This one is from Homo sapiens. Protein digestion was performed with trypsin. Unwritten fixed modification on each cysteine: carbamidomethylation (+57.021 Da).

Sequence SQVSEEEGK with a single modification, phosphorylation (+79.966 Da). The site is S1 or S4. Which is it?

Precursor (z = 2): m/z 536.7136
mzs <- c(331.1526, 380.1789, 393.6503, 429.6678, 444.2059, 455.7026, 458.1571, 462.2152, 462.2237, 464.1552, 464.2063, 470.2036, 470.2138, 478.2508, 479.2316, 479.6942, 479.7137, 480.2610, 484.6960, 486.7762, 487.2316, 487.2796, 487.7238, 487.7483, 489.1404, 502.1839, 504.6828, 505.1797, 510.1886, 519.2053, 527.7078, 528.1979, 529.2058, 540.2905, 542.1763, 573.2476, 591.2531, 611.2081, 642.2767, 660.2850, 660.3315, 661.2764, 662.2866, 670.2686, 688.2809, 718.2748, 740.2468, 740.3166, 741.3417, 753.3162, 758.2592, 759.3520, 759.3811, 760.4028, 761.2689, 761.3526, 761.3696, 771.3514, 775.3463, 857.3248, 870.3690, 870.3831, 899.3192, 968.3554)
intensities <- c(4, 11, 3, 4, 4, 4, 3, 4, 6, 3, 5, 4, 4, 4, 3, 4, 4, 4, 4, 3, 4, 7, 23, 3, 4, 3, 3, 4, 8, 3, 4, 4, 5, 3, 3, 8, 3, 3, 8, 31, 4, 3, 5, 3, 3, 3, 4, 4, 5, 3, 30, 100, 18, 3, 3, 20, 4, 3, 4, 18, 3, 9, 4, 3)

The modification lies on S4, hence SQVS[Phospho]EEEGK. y6 at 758.2592 and y7 at 857.3248 can be explained by S4 but not by S1.

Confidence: almost certain, 99%
Explained peaks: 380.1789 [y7-H3PO4 2+] | 444.2059 [y4-H2O] | 462.2237 [y4] | 464.1552 [b4-H2O] | 487.7238 [parent-H3PO4 2+] | 527.7078 [parent-H2O 2+] | 528.1979 [parent-NH3 2+] | 573.2476 [y5-H2O] | 591.2531 [y5] | 611.2081 [b5] | 642.2767 [b6-H3PO4] | 660.2850 [y6-H3PO4] | 740.2468 [b6] | 758.2592 [y6] | 759.3520 [y7-H3PO4] | 857.3248 [y7] | 968.3554 [y8-NH3]